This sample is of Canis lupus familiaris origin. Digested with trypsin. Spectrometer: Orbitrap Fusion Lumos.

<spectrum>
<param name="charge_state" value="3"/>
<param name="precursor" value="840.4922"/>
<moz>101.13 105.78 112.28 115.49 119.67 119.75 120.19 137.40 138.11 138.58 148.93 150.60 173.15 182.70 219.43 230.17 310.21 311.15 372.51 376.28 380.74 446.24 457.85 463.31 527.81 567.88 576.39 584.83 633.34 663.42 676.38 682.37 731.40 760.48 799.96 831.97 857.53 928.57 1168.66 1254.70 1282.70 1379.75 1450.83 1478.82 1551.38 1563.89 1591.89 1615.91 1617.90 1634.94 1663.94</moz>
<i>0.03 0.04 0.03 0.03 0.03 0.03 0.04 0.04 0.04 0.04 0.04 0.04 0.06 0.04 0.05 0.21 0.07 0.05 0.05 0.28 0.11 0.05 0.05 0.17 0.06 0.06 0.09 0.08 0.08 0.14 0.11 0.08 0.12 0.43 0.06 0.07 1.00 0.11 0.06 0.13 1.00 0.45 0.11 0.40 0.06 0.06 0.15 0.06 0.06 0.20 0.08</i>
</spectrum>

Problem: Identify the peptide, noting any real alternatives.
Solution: (tmt)-SLRPEIENNPVLAPPSLSK(tmt), 0.99

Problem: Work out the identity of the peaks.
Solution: 376.28: y1, 463.31: y2, 576.39: y3, 663.42: y4, 760.48: y5, 380.74: y5^2+, 857.53: y6, 928.57: y7, 527.81: b7^2+, 1168.66: b8, 584.83: b8^2+, 1282.70: b9, 1379.75: b10, 1478.82: b11, 1591.89: b12, 831.97: b13^2+, 633.34: b9-17^2+, 731.40: b11-17^2+, 1254.70: a9, 1450.83: a11, 310.21: int. PVL, 230.17: tag ion

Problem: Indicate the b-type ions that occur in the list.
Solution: b7, b8, b9, b10, b11, b12 and b13.

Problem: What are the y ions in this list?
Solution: y1, y2, y3, y4, y5, y6 and y7.